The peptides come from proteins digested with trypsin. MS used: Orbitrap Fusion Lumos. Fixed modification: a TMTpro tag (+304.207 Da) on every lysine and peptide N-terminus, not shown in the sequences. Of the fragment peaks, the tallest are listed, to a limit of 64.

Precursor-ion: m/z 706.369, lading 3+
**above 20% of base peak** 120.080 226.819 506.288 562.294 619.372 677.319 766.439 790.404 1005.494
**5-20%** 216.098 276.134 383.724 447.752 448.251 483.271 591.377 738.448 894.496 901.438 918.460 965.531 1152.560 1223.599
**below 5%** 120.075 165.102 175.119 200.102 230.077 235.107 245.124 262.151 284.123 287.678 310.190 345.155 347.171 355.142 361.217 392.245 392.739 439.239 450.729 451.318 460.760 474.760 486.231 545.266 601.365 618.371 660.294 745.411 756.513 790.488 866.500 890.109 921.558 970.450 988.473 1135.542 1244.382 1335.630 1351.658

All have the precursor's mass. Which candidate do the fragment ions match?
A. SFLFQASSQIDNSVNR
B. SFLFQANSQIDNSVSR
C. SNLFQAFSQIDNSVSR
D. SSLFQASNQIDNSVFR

Answer: C
Count of matched b and y ions: 2 for A, 10 for B, 18 for C and 2 for D.

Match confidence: 99%
Fragment assignments: {"imm F": 120.080, "y1": 175.119, "int. QA": 200.102, "int. SQ": 216.098, "int. DN": 230.077, "int. FS": 235.107, "y2-NH3": 245.124, "y2": 262.151, "int. FQ": 276.134, "int. FQA": 347.171, "y3": 361.217, "b1": 392.245, "y4": 448.251, "y8-H2O(2+)": 450.729, "b2": 506.288, "y5-NH3": 545.266, "y5": 562.294, "a3": 591.377, "b3-H2O": 601.365, "b3": 619.372, "y6-NH3": 660.294, "y6": 677.319, "a4": 738.448, "b4": 766.439, "y7": 790.404, "a5": 866.500, "b5": 894.496, "y8-NH3": 901.438, "y8": 918.460, "b6": 965.531, "y9-NH3": 988.473, "y9": 1005.494, "y10-NH3": 1135.542, "y10": 1152.560, "y11": 1223.599, "y12": 1351.658}